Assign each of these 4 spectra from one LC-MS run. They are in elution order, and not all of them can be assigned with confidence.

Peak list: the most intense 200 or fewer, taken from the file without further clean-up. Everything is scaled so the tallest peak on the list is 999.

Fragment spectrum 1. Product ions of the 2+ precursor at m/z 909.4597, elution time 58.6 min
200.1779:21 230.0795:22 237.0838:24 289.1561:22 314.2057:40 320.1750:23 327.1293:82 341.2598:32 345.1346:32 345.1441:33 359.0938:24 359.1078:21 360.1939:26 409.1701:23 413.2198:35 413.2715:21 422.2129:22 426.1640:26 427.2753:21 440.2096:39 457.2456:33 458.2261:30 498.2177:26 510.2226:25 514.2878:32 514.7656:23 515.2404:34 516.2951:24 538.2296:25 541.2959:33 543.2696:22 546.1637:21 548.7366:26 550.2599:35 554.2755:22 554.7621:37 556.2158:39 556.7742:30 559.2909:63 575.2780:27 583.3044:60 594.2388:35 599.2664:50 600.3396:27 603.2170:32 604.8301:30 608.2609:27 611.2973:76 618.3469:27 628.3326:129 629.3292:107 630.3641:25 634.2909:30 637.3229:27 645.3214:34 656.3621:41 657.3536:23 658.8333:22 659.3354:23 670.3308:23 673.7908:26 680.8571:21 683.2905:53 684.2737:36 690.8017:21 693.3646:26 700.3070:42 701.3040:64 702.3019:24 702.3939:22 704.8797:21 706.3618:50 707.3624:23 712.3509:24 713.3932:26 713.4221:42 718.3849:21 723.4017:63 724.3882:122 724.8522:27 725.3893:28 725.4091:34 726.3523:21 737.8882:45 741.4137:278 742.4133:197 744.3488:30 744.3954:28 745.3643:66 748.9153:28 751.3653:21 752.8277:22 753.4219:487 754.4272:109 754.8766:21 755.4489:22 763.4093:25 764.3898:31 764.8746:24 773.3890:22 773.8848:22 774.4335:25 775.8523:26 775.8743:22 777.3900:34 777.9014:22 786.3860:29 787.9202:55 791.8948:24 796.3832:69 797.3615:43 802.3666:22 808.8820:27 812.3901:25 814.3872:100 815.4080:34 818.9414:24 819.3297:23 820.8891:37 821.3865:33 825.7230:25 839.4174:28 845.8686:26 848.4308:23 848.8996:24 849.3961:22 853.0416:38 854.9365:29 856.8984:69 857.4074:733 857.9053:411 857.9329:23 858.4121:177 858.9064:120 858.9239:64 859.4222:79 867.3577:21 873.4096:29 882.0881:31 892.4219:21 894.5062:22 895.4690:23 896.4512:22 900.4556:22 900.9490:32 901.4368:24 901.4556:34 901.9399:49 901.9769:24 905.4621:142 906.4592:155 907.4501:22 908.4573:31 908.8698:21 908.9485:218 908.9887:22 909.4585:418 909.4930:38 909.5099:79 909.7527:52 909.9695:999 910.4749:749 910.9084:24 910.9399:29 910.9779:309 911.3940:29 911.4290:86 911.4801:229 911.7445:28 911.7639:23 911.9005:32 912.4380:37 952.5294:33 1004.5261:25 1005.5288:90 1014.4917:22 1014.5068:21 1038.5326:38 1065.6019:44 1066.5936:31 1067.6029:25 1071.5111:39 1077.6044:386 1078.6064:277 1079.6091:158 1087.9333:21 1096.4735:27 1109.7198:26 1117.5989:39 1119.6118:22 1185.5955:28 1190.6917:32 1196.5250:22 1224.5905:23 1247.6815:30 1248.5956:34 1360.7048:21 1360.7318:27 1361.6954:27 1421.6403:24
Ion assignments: 909.46 -> prec 2+, 906.46 -> y10 iso1, 905.46 -> y10, 814.39 -> b7, 327.13 -> b3-H2O, 796.38 -> b7-H2O, 701.30 -> b6, 559.29 -> y6, 787.92 -> y16 2+, 683.29 -> b6-H2O, 706.36 -> y7, 797.36 -> b7-NH3, 1117.60 -> y12, 440.21 -> b4-H2O, 556.22 -> b5-NH3, 684.27 -> b6-NH3, 777.39 -> y8, 901.46 -> prec-NH3 2+ iso1, 345.14 -> b3, 900.95 -> prec-NH3 2+, 458.23 -> b4, 360.19 -> y3, 1004.53 -> y11, 702.30 -> b6 iso1, 707.36 -> y7 iso1, 848.43 -> y9, 900.46 -> prec-H2O 2+, 1360.70 -> y14, 680.86 -> y14 2+
Suggested sequence: ENTLN[Deamidated]QLVGAAFGAAGQR (confidence 90%) / ENTLNQ[Deamidated]LVGAAFGAAGQR (confidence 10%)
The peaks do not settle the modification site.
Mass error: -1.1 ppm
From protein: Methylmalonate-semialdehyde/malonate-semialdehyde dehydrogenase [acylating], mitochondrial (ALDH6A1, Q02252)
Precursor neutral mass: 1816.905 Da

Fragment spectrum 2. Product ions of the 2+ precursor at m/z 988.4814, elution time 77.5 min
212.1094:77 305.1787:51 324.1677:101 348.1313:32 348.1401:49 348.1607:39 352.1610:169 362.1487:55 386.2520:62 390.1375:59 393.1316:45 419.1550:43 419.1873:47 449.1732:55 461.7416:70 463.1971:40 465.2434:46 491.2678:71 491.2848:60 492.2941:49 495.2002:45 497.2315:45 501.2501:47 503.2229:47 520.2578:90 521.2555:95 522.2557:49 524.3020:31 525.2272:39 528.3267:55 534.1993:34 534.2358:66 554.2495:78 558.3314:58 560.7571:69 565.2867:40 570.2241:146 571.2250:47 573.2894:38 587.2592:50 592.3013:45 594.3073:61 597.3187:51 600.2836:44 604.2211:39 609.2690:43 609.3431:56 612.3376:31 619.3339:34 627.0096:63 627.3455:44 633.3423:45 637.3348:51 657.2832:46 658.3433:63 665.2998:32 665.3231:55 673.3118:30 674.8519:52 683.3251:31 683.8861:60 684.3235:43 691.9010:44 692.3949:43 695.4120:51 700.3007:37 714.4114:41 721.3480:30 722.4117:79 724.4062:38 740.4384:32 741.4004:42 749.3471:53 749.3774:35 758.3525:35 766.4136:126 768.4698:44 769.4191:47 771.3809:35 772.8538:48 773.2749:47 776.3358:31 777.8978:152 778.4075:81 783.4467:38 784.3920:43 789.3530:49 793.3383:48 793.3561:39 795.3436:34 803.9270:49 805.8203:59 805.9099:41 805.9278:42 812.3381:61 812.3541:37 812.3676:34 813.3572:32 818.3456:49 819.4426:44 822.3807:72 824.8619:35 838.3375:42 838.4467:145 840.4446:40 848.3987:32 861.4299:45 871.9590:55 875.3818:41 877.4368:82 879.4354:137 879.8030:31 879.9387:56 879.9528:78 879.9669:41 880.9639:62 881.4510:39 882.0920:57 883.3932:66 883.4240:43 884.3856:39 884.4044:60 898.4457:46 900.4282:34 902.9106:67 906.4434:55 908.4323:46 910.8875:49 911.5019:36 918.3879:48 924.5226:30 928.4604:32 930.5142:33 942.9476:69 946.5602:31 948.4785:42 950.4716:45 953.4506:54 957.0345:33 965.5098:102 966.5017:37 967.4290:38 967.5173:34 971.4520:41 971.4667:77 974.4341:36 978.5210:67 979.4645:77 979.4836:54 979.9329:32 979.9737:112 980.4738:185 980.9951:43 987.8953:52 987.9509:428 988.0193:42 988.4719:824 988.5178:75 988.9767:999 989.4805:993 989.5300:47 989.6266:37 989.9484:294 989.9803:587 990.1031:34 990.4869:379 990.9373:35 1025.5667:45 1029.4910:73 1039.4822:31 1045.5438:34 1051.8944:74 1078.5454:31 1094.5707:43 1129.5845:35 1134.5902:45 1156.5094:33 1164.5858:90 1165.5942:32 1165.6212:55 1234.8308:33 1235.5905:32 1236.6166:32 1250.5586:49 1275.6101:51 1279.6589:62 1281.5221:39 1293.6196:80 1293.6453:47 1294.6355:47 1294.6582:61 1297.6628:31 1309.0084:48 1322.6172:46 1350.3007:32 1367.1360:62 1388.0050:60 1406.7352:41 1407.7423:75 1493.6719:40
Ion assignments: 988.98 -> prec 2+ iso1, 989.48 -> prec 2+ iso2, 988.47 -> prec 2+, 980.47 -> prec-NH3 2+ iso1, 570.22 -> b4, 879.44 -> y16 2+, 766.41 -> y7, 979.97 -> prec-NH3 2+, 965.51 -> y9, 1164.59 -> y11, 883.39 -> b7, 1294.66 -> y12 iso1, 491.28 -> y5, 884.40 -> b7 iso1, 879.94 -> y16 2+ iso1, 979.48 -> prec-H2O 2+, 305.18 -> y3, 1275.61 -> y12-H2O, 348.14 -> b2-H2O, 571.23 -> b4 iso1, 1293.65 -> y12, 819.44 -> y8-H2O, 948.48 -> y9-NH3, 805.91 -> y15 2+, 1406.74 -> y13, 812.35 -> b6, 749.38 -> y7-NH3, 619.33 -> y6, 813.36 -> b6 iso1, 665.30 -> b5-H2O, 1165.59 -> y11 iso1, 683.33 -> b5
Suggested sequence: W[Dioxidation]FGFLEAQQAFQSVGTK (confidence 85%)
Mass error: +0.3 ppm
From protein: Bifunctional glutamate/proline--tRNA ligase (EPRS1, P07814)
Precursor neutral mass: 1974.948 Da

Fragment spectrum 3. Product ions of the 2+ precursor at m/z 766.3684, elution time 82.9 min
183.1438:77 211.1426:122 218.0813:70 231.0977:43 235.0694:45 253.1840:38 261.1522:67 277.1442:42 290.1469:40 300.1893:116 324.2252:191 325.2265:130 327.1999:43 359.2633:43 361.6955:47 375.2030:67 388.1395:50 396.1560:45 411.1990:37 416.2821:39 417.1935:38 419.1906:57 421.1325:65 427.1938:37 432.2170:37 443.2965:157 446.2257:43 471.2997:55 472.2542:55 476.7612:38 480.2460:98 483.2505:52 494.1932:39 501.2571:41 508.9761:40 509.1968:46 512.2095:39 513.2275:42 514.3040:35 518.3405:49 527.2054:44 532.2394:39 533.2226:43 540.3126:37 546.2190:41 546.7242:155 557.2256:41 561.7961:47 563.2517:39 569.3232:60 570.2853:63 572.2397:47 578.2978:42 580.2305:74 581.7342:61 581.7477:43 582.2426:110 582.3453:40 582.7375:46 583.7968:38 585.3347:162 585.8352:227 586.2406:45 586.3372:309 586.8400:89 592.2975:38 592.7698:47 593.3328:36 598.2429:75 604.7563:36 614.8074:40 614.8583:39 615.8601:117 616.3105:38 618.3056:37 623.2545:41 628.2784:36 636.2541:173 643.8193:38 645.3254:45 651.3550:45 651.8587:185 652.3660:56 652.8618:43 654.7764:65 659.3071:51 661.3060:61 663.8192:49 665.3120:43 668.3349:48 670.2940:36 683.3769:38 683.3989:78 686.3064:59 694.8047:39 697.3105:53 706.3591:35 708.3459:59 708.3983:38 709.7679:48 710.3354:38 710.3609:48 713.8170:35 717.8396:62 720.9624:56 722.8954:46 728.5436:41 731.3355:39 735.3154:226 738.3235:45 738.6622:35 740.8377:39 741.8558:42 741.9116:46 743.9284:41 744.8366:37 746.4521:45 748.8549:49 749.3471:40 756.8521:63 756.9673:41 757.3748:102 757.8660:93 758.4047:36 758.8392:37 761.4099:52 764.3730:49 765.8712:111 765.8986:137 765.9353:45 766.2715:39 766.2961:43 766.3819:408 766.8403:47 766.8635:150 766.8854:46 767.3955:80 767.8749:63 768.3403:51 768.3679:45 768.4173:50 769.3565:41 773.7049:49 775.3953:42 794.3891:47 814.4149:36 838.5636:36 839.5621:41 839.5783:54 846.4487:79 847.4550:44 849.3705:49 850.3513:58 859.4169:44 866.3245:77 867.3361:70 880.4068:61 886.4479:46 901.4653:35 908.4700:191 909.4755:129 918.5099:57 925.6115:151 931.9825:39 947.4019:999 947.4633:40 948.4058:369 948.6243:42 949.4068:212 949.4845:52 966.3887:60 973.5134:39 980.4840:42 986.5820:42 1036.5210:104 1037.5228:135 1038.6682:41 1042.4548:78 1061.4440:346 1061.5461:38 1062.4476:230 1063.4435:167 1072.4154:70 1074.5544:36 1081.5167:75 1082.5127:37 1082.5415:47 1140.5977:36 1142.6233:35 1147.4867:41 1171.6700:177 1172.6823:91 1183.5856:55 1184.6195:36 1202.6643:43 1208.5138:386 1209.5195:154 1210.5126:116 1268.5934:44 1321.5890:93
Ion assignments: 947.40 -> y7, 1208.51 -> y9, 948.41 -> y7 iso1, 1061.44 -> y8, 1062.45 -> y8 iso1, 735.32 -> y5, 949.41 -> y7 iso2, 324.23 -> b3, 636.25 -> y4, 1063.44 -> y8 iso2, 585.33 -> b5, 1209.52 -> y9 iso1, 211.14 -> b2, 1210.51 -> y9 iso2, 757.37 -> prec-H2O 2+, 757.87 -> prec-NH3 2+, 1321.59 -> y10, 375.20 -> int. LFN, 661.31 -> y10 2+, 850.35 -> y6, 471.30 -> b4, 472.25 -> int. LFNP, 290.15 -> y2, 604.76 -> y9 2+
Suggested sequence: [Delta:H(2)C(2)]-LALFNPDVC[Carbamidomethyl]WDR (confidence 90%)
Mass error: -4.4 ppm
From protein: Cytochrome c oxidase subunit NDUFA4 (NDUFA4, O00483)
Precursor neutral mass: 1530.722 Da

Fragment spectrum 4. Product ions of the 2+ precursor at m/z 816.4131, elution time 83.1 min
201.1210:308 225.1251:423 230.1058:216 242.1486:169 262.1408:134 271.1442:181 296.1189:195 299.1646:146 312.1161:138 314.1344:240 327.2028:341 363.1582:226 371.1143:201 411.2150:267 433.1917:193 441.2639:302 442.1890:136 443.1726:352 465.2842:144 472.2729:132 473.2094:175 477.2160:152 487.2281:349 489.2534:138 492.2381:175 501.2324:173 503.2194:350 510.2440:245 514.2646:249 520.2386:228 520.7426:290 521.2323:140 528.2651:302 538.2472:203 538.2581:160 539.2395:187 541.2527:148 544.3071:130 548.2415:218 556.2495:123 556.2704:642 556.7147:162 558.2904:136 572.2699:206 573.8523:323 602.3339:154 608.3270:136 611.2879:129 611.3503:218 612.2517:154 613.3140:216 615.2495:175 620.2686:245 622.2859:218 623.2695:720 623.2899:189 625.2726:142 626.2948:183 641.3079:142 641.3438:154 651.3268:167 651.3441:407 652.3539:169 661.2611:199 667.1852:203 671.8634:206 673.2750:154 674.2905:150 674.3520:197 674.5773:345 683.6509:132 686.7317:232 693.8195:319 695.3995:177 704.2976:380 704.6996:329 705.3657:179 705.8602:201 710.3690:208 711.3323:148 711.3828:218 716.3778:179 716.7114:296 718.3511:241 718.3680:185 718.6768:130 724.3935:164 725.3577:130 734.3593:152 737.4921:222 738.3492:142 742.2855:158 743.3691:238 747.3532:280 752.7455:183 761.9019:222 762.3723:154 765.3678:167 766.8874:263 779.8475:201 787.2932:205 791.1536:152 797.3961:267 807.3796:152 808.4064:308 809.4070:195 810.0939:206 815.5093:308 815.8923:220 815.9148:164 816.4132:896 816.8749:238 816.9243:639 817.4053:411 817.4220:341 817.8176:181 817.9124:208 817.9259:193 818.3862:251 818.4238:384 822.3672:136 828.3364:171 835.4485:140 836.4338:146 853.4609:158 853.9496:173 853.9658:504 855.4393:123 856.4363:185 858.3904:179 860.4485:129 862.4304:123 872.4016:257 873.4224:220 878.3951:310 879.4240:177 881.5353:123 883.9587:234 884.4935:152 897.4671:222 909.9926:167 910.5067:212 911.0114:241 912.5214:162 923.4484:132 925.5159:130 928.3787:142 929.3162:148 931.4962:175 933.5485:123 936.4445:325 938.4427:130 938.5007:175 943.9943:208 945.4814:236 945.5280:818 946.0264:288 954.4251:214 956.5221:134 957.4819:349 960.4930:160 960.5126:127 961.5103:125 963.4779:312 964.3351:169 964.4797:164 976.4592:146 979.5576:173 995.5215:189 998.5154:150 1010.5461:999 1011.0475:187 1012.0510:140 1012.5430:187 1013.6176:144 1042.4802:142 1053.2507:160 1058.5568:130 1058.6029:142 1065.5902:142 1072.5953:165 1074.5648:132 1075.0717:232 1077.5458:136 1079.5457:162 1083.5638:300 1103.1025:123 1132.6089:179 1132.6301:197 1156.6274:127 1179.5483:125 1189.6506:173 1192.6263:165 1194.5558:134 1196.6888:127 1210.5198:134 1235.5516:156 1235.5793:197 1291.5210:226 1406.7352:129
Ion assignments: nothing assigned
Suggested sequence: no peptide assigned
Precursor neutral mass: 1630.812 Da

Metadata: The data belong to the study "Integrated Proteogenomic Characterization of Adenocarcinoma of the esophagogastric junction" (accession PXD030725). The material is from Homo sapiens. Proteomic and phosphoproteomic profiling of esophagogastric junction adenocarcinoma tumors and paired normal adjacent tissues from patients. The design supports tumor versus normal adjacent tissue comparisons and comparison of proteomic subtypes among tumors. Experimental condition: material: esophagogastric junction tissue. Protein digestion was performed with trypsin. Instrument used: autoflex.